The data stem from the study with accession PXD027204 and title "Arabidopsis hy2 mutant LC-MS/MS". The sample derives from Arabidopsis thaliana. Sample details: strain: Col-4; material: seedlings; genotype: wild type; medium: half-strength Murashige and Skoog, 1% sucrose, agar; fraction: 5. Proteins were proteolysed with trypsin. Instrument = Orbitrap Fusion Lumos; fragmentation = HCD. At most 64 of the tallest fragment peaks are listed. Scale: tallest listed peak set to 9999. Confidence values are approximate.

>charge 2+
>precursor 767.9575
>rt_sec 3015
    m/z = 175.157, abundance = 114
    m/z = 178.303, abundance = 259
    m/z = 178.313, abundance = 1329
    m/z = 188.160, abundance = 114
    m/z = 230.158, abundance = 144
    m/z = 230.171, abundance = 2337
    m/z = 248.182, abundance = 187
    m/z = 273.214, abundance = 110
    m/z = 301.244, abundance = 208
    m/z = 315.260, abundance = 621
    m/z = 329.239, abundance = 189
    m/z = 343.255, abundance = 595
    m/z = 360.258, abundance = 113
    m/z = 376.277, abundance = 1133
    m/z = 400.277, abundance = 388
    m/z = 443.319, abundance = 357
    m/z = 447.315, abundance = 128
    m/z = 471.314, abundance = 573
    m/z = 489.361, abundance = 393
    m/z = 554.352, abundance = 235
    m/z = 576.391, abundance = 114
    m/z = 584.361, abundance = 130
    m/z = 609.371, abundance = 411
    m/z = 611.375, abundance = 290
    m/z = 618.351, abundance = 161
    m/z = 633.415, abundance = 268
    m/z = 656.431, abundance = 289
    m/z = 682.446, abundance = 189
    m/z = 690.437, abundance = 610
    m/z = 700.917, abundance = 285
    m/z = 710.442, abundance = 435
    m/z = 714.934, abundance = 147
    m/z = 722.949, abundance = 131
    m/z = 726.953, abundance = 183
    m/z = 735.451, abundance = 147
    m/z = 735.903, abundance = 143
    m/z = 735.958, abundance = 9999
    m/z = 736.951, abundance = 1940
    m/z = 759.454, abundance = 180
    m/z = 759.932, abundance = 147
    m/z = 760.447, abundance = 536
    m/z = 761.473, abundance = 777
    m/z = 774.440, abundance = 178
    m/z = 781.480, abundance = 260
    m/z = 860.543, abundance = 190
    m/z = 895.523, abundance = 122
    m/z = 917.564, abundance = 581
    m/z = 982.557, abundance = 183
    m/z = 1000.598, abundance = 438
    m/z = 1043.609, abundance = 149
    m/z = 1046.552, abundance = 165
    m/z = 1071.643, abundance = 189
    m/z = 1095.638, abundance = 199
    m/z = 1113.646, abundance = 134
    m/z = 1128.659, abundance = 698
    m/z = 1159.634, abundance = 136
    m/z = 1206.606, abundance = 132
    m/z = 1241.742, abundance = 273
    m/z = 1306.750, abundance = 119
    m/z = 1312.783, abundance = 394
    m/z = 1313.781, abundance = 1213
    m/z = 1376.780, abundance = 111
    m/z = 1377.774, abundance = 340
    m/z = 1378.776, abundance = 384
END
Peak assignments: 230.171 = intact tag | 315.260 = a1 | 343.255 = b1 | 376.277 = y1 | 400.277 = b2 | 443.319 = a3 | 471.314 = b3 | 489.361 = y2 | 554.352 = b4-CH4SO | 576.391 = y3 | 611.375 = b5-CH4SO | 618.351 = b4 | 633.415 = y4 | 690.437 = y5 | 710.442 = b6-CH4SO | 735.958 = parent-CH4SO 2+ | 761.473 = y6 | 774.440 = b6 | 781.480 = b7-CH4SO | 860.543 = y7 | 895.523 = b9-CH4SO | 917.564 = y8 | 982.557 = b10-CH4SO | 1000.598 = y9-CH4SO | 1046.552 = b10 | 1071.643 = y10-CH4SO | 1095.638 = b11-CH4SO | 1128.659 = y11-CH4SO | 1159.634 = b11
Best hit: (tmt)-LGAM(ox)GVAGGSIK(tmt)
ID confidence: very strong
Next best: none close
Modifications: a TMT 6/10/11-plex tag on the N-terminus, oxidation on M4 and a TMT 6/10/11-plex tag on K12
Formula: C61[13C]8H121N15[15N]2O19S
Calculated monoisotopic mass: 1533.8954 Da
Precursor mass error: +3.3 ppm
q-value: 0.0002
Neutral mass: 1533.900 Da
Order not fixed by the main ion series: none